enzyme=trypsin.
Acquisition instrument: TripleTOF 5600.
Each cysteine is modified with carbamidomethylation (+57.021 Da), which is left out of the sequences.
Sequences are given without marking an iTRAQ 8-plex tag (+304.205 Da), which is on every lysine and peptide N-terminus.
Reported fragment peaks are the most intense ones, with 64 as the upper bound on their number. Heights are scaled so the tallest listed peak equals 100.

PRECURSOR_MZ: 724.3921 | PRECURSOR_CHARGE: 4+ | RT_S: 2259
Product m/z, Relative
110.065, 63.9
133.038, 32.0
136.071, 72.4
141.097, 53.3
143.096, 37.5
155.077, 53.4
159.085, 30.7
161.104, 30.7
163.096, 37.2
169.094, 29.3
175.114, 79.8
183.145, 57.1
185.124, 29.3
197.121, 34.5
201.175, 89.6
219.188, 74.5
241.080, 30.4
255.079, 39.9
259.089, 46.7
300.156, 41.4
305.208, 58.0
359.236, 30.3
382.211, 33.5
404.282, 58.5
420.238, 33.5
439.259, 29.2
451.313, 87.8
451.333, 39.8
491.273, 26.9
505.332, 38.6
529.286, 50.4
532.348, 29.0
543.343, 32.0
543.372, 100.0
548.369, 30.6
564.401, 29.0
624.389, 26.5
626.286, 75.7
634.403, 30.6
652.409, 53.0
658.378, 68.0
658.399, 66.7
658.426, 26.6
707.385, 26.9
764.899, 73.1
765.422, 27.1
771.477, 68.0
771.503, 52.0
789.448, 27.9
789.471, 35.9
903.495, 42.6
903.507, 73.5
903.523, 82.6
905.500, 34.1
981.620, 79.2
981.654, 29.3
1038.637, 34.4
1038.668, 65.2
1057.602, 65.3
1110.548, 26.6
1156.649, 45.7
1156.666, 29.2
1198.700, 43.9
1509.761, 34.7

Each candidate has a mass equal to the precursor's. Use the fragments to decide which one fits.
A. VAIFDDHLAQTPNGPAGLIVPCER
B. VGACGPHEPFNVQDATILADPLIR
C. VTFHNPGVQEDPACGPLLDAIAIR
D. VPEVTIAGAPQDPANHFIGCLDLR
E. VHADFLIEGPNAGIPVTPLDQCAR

C

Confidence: 99%
Peak identities:
543.372	y(5)
981.620	y(9)
626.286	internal PGVQED
764.899	b(11)²⁺
658.378	y(6)
771.477	y(7)
404.282	b(1)
652.409	b(3)
529.286	b(7)²⁺
1156.649	b(8)
903.495	b(5)
300.156	internal LDA
505.332	b(2)
1038.637	y(10)
382.211	internal PGVQ
634.403	b(3)-H2O
359.236	y(3)
439.259	internal PLLD
789.448	b(4)
707.385	b(10)²⁺
1110.548	b(18)-NH3²⁺